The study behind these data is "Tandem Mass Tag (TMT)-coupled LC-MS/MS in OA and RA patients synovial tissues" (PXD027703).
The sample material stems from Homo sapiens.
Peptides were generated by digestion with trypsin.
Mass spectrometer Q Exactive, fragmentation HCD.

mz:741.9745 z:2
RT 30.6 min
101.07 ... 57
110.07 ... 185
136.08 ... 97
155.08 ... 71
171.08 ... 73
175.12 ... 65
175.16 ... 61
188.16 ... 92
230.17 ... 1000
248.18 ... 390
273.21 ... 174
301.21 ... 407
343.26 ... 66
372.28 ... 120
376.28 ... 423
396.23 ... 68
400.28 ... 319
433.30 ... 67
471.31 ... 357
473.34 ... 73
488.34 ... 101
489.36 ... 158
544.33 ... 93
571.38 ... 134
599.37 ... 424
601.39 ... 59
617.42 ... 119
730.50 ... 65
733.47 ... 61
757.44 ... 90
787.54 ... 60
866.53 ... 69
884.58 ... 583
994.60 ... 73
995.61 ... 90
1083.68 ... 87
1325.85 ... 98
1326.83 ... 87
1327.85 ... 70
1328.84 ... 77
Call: (tmt)-AVAQPGLQLK(tmt) 0.99
Calculated mass: 1481.9335 Da
Precursor mass error: +0.6 ppm
Bond coverage: 8 of 9
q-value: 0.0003
From protein: Thrombospondin-3 (THBS3, P49746)
Species: Homo sapiens
Neutral mass: 1481.934 Da
Peaks accounted for:
101.07,Q immonium
155.08,int(PG)
230.17,cleaved tag
273.21,a1
301.21,b1
372.28,a2
376.28,y1
396.23,int(VAQP)
400.28,b2
471.31,b3
489.36,y2
571.38,a4
599.37,b4
617.42,y3
730.50,y4
866.53,b7
884.58,y6
995.61,y7-NH3
1083.68,y8